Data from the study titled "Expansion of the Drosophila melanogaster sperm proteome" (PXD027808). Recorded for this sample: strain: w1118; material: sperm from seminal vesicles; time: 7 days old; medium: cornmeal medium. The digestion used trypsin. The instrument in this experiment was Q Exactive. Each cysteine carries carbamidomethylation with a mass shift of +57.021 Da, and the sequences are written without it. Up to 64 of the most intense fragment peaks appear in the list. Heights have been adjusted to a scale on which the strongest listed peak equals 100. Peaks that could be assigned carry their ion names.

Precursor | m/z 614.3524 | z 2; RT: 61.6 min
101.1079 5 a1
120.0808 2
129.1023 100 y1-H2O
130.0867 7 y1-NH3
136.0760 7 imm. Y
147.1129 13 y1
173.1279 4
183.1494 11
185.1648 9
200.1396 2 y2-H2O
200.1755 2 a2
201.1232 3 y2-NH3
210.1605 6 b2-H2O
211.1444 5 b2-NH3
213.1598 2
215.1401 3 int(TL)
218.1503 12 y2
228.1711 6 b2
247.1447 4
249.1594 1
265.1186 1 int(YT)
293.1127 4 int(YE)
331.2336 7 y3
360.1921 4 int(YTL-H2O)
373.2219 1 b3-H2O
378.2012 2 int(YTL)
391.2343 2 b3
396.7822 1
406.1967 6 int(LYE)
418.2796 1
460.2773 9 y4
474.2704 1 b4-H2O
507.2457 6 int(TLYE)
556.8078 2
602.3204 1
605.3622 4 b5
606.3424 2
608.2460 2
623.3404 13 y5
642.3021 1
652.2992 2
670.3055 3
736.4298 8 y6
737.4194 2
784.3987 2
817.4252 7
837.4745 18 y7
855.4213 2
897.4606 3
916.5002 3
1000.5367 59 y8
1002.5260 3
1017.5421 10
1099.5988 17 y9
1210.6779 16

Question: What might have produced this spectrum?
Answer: KVYTLYELAK
Certainty: very strong, 99%

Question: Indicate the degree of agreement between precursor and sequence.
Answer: The m/z calculates to 614.3528, so the error is -0.7 ppm.